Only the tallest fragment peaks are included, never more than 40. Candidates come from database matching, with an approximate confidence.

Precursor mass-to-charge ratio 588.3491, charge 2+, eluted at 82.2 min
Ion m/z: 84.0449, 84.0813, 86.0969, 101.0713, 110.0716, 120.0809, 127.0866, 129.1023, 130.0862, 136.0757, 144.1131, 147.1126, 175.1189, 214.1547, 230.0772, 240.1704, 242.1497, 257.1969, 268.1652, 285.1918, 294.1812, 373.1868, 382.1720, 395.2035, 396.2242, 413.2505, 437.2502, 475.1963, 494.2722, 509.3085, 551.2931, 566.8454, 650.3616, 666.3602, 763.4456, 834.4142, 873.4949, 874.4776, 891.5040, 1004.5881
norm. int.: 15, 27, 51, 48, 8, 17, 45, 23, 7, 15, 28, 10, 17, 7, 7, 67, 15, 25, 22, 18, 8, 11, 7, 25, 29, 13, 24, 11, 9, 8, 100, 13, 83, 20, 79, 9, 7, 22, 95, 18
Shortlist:
1. K[Carbamyl]LQLVGVGYR	0.85
Calculated mass: 1174.6822 Da
Matched intensity: 70%
Neutral mass: 1174.684 Da
Matched peaks:
84.0449 Imm-Q-NH3
86.0969 Imm-L/I
101.0713 Imm-Q
136.0757 Imm-Y
144.1131 a1
175.1189 y1
214.1547 int. LQ-CO
242.1497 int. LQ
257.1969 a2
268.1652 b2-NH3
285.1918 b2
395.2035 y3
396.2242 b3-NH3
413.2505 b3
494.2722 y4
509.3085 b4-NH3
551.2931 y5
650.3616 y6
763.4456 y7
874.4776 y8-NH3
891.5040 y8
1004.5881 y9

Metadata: Proteolytic enzyme: trypsin. How were the spectra acquired? On Q Exactive HF, using HCD.